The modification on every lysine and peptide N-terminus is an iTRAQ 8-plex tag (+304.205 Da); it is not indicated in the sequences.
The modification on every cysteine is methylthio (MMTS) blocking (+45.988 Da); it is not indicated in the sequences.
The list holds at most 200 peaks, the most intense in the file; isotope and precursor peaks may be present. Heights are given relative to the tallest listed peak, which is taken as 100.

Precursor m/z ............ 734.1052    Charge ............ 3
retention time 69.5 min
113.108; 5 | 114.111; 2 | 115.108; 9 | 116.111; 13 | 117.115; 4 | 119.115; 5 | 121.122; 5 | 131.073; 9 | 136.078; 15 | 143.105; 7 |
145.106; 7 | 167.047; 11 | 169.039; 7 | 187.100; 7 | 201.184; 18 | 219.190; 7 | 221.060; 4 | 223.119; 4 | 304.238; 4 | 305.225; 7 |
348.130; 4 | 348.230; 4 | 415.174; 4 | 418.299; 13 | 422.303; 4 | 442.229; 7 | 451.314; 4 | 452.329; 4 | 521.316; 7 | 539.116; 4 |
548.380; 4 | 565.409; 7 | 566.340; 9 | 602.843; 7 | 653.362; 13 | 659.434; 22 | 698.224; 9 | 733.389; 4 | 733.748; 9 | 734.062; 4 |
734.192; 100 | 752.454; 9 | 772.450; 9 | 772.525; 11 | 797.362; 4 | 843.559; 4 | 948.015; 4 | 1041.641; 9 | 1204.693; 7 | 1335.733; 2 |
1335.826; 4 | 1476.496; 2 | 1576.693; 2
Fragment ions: 113.108 tag reporter, 114.111 tag reporter, 115.108 tag reporter, 116.111 tag reporter, 117.115 tag reporter, 119.115 tag reporter, 121.122 tag reporter, 136.078 immonium Y, 418.299 b1, 442.229 internal-QIAE, 451.314 y1, 566.340 y2, 659.434 b3, 752.454 y4, 772.525 b4, 843.559 b5, 1041.641 b7-18, 1204.693 b8-18
Possible peptides:
#1 ILQIAESYLIVSDK - 0.99
Molecular formula: C87[13C]14H170N22[15N]2O29 | Error: -1.7 ppm | Intensity explained: 33% | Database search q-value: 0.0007 | Protein match: Tubulin-specific chaperone D (TBCD, Q9BTW9) | Order taken from the database: L2-Q3, E6-I10, V11-S12

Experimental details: Origin (species): Homo sapiens. The study examines how the proteome of the human lung adenocarcinoma cell line Calu-3 changes on SARS-CoV-2 infection. Infection was done with and without calpeptin, a cysteine protease inhibitor that acts on the viral protease Mpro and on host cathepsin L and calpain. Each sample was fractionated, apparently by cation exchange, and the fractions were analysed by LC-MS/MS. Proteins were digested with trypsin. Instrument for these spectra: TripleTOF 5600.